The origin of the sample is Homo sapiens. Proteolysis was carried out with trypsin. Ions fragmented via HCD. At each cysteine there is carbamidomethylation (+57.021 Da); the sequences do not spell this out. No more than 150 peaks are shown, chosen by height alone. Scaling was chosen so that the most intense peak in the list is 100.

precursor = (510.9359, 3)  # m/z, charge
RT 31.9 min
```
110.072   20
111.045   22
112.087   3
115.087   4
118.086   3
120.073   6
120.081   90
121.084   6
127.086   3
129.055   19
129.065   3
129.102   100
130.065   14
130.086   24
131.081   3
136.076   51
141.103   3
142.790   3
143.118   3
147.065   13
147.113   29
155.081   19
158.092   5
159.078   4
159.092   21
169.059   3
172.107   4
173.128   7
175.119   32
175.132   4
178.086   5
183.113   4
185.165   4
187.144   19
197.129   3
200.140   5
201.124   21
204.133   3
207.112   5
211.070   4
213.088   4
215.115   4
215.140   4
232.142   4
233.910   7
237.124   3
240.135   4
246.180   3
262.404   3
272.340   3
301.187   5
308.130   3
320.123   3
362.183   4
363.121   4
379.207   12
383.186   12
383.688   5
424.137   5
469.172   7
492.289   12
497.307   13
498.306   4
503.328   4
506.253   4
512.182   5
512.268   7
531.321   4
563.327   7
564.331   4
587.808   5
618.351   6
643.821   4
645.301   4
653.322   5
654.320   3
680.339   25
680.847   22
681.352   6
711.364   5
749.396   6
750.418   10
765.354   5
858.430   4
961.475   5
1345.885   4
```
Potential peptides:
  (+43.01)-KGQGRPDWAIFGR (very strong, 99%)
Mods: carbamylation on the N-terminus | Formula: C68H103N23O18 | Theoretical neutral mass: 1529.7851 Da | Error: +0.5 ppm | Matched intensity: 31% | Cleavages seen: 9 of 12 | Taxon: Homo sapiens | Observed mass: 1529.786 Da | Residues whose order the peaks leave open: G2-Q3, G4-R5, P6-D7
Fragment matches: immonium R-NH3 112.09; immonium F 120.08; immonium F iso1 121.08; y1-NH3 158.09; immonium W 159.09; b1 172.11; y1 175.12; y2-NH3 215.12; y2 232.14; y3-NH3 362.18; y3 379.21; b7-NH3++ 383.19; b7-NH3++ iso1 383.69; y4 492.29; y5 563.33; y5 iso1 564.33; y10++ 587.81; y12++ 680.34; y6 749.40; b7-NH3 765.35; y8 961.48